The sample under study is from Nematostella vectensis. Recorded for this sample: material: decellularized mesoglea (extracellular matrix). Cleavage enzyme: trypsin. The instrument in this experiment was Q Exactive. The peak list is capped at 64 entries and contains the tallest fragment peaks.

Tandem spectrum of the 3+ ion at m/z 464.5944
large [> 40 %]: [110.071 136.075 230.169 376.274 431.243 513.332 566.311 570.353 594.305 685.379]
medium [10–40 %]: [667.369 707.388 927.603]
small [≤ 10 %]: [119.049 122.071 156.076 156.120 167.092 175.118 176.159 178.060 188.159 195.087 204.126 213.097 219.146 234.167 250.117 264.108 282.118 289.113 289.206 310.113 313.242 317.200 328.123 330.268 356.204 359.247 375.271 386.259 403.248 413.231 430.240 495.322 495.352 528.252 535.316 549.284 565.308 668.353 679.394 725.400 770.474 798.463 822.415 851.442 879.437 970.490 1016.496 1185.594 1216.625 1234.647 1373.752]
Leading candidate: [+229.1629]-SNYIN[+0.9840]GHK[+229.1629]
Match confidence: 99%
Could also be: -
Mods: a TMT 6/10/11-plex tag on the N-terminus, deamidation on N5 and a TMT 6/10/11-plex tag on K8
Chemical formula: C56[13C]8H100N14[15N]2O18
Monoisotopic mass: 1390.7611 Da
Intensity explained: 83%
Cleavages seen: 7 of 7
Protein: Peptidase M20 dimerisation domain-containing protein (NEMVEDRAFT_v1g183701, A7RZC0)
Species: Nematostella vectensis
Neutral mass: 1390.761 Da
Marked peaks:
imm(H): 110.07
imm(Y): 136.08
internal GH-28: 167.09
internal GH: 195.09
tag ion: 230.17
a1: 289.21
internal N[+0.9840]GH: 310.11
b1: 317.20
y1-17: 359.25
y1: 376.27
a2: 403.25
b2-18: 413.23
b2: 431.24
y2-18: 495.32
y2: 513.33
a3: 566.31
y3: 570.35
b3: 594.31
y4-18: 667.37
y4-17: 668.35
a4: 679.39
y4: 685.38
b4: 707.39
y5: 798.46
b5: 822.42
a6: 851.44
b6: 879.44
b7: 1016.50